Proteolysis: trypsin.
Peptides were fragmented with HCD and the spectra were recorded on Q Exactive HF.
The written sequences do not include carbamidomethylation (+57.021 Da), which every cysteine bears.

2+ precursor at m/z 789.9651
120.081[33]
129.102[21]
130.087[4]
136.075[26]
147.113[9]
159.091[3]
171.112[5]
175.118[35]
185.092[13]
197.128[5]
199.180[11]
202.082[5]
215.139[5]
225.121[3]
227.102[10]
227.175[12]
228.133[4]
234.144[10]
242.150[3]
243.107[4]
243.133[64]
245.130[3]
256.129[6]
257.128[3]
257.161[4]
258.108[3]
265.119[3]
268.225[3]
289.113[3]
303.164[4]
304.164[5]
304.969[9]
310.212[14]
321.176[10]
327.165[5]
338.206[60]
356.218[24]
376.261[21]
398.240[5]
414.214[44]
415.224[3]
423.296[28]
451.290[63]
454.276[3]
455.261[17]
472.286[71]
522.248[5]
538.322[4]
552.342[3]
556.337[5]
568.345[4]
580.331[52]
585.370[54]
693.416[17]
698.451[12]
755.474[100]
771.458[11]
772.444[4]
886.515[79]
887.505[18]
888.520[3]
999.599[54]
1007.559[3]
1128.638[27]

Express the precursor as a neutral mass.
1577.916 Da, from (m/z − 1.00728) × 2.

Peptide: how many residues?
14 residues.

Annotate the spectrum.
175.118 y(1)+
472.286 y(4)+
585.370 y(5)+
698.451 y(6)+
755.474 y(7)+
886.515 y(8)+
999.599 y(9)+
1128.638 y(10)+
225.121 b(2)+
338.206 b(3)+
451.290 b(4)+
580.331 b(5)+
693.416 b(6)+
257.161 y(2)-NH3+
454.276 y(4)-H2O+
455.261 y(4)-NH3+
568.345 y(5)-NH3+
197.128 a(2)+
310.212 a(3)+
423.296 a(4)+
171.112 internal GI
199.180 internal LL-CO
215.139 internal LE-CO
227.175 internal LL
243.133 internal LE
245.130 internal LM
356.218 internal LLE

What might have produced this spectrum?
[Gln->pyro-Glu]-QLLLELMGILPTVR (0.99)

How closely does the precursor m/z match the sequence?
Compared with the calculated m/z (789.9680), the error amounts to -3.7 ppm.

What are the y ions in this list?
y1, y4, y5, y6, y7, y8, y9 and y10.

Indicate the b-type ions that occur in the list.
b2, b3, b4, b5 and b6.

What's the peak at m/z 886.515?
The annotation at m/z 886.515 is y(8)+, which stands for the last 8 residues (MGILPTVR), charge 1+.